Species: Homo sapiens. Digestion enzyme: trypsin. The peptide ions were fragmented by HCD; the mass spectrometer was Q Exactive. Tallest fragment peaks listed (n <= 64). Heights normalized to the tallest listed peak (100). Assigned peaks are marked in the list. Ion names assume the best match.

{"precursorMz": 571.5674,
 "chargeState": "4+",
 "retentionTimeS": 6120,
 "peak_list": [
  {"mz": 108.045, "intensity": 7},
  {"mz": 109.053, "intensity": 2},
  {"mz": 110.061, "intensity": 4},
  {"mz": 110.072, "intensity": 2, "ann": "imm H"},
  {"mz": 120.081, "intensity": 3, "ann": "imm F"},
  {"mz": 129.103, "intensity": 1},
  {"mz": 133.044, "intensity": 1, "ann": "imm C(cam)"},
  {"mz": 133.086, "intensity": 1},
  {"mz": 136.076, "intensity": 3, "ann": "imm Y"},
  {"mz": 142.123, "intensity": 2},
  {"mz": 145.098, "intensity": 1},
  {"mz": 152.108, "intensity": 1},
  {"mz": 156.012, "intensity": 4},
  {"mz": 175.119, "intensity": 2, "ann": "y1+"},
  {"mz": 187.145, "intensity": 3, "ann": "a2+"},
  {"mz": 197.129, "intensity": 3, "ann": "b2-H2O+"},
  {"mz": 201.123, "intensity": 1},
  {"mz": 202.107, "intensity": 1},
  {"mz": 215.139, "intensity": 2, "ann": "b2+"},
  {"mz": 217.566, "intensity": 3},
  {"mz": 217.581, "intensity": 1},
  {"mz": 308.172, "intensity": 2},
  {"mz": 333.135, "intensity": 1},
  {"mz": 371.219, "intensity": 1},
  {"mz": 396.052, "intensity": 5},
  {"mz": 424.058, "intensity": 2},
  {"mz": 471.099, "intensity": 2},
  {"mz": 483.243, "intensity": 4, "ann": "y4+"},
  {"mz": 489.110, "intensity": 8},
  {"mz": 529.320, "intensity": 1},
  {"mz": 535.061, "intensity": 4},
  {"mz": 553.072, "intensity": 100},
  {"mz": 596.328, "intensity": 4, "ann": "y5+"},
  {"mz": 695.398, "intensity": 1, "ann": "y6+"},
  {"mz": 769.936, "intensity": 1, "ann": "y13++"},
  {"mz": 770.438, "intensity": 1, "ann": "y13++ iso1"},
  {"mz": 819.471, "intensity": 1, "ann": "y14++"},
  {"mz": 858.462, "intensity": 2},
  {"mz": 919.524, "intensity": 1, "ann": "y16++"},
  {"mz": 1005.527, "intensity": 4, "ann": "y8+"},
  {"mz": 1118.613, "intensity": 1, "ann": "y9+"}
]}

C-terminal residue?
R (arginine).

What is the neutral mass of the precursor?
The expression (m/z − 1.00728) × 4 evaluates to 2282.240 Da.

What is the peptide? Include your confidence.
LTAC[+57.0215]SLVLLGHIFYVLGNHR 0.99

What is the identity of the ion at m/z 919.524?
Peak at m/z 919.524, assigned y16++: the last 16 residues (SLVLLGHIFYVLGNHR), charge 2+.

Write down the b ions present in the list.
b2.

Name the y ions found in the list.
y1, y4, y5, y6, y8, y9, y13, y14 and y16.